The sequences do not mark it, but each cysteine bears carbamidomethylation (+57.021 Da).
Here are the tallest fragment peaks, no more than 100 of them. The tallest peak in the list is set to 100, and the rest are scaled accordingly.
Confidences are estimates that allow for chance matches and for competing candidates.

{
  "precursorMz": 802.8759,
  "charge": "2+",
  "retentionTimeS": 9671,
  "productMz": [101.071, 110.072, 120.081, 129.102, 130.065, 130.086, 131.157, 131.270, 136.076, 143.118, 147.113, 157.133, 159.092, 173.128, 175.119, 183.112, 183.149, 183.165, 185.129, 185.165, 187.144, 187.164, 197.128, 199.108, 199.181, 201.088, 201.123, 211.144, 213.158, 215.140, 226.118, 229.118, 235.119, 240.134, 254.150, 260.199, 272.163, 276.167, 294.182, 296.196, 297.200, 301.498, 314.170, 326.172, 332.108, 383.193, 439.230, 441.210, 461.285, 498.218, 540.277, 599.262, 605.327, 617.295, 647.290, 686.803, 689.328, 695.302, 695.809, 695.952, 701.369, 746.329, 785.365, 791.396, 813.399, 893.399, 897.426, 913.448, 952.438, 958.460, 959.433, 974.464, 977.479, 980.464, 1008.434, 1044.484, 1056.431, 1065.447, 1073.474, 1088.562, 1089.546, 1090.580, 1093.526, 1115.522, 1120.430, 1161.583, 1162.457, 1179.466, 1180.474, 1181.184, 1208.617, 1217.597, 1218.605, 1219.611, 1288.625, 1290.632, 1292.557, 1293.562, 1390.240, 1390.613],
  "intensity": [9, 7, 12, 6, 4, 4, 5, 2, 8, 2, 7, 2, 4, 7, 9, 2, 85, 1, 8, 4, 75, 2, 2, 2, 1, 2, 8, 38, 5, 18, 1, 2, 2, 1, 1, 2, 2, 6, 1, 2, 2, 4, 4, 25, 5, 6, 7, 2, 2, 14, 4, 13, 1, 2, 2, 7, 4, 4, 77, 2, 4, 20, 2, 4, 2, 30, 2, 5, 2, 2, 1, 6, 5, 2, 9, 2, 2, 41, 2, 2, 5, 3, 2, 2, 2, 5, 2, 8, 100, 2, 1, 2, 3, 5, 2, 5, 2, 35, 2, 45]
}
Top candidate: TIPLDGDFFCYTR
Estimated probability: 99%
Alternatives: none
Formula: C73H105N17O22S
Calculated mass: 1603.7341 Da
Precursor mass error: +2.0 ppm
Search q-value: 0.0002
Protein match: aldehyde dehydrogenase (NAD(+)) (ALDH2, A0A8V1ABW8)
Protein positions: 228-240
Order taken from the database: T1-I2
Peak assignments: imm. F (120.08); imm. Y (136.08); y1 (175.12); int. IP-CO (183.15); a2 (187.14); b2-H2O (197.13); int. LD-CO (201.12); int. IP (211.14); b2 (215.14); int. LD (229.12); y2 (276.17); b3-H2O (294.18); int. PLD (326.17); int. PLDG (383.19); y3 (439.23); int. PLDGD (498.22); y4 (599.26); y11-H2O++ (686.80); y11++ (695.81); y5 (746.33); y6 (893.40); y7 (1008.43); y8 (1065.45); y9-H2O (1162.46); y9 (1180.47); y10 (1293.56); y11 (1390.61)

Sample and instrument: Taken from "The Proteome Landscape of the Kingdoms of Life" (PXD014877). Enzyme used for proteolysis: trypsin. MS instrument: Q Exactive | fragmentation: HCD.